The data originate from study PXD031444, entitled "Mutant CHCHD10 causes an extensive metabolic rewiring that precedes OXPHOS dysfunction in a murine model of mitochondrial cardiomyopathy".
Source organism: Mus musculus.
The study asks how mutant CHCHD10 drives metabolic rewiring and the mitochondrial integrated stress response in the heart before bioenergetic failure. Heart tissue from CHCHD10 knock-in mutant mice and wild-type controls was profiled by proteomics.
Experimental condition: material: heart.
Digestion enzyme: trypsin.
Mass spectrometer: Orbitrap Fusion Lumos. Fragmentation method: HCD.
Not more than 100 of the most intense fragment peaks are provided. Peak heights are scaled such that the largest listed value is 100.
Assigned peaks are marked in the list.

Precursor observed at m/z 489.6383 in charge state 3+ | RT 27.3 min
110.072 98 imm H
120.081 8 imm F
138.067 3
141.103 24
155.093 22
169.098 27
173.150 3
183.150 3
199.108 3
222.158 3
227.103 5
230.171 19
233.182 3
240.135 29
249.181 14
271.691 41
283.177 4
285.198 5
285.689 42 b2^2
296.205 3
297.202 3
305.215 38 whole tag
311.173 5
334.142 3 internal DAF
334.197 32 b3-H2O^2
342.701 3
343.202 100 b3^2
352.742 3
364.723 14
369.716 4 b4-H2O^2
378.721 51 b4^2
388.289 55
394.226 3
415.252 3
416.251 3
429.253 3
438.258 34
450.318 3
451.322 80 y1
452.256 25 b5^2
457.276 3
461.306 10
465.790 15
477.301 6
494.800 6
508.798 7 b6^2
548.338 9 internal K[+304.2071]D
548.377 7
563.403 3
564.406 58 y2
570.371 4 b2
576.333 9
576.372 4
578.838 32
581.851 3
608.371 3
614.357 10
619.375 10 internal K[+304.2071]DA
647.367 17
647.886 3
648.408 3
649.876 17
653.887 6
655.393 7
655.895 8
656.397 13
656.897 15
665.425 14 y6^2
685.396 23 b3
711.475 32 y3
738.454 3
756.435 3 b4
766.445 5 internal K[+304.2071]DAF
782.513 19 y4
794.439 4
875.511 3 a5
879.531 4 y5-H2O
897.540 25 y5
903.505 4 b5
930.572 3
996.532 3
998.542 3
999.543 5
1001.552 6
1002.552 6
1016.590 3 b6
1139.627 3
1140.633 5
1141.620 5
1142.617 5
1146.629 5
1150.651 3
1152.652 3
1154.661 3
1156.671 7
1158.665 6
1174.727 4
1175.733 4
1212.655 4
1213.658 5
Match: HK[+304.2071]DAFLK[+304.2071]
Confidence: 0.99
Modifications: a TMTpro tag on K2 and a TMTpro tag on K7
Calculated mass: 1465.8902 Da
Error: +1.9 ppm
Share of listed intensity explained: 53%
From protein: Dihydrolipoyllysine-residue succinyltransferase component of 2-oxoglutarate dehydrogenase complex, mitochondrial (Dlst, Q9D2G2)
Observed mass: 1465.893 Da
Stretches of unproven order: none